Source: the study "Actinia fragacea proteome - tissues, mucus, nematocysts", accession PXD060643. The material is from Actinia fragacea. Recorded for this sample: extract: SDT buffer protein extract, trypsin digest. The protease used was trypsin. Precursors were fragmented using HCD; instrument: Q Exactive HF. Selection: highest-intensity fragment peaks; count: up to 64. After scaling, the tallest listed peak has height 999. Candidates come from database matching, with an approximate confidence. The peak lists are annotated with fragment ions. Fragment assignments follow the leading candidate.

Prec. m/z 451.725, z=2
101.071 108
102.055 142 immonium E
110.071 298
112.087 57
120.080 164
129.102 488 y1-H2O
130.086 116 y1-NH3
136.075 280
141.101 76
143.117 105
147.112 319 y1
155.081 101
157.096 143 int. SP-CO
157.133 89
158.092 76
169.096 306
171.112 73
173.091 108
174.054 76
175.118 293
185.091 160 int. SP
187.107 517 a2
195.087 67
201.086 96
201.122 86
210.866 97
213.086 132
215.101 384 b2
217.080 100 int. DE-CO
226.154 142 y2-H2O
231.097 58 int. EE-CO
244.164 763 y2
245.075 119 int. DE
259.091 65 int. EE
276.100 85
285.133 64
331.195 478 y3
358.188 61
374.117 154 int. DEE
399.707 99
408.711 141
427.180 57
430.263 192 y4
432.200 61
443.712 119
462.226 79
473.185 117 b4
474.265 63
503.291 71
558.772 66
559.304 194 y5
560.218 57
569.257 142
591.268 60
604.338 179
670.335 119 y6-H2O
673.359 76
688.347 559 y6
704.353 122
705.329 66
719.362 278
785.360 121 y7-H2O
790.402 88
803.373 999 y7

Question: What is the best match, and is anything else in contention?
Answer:
1. VDEEVSPK, probability 99%

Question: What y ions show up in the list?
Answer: y1, y2, y3, y4, y5, y6 and y7.

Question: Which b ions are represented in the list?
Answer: b2 and b4.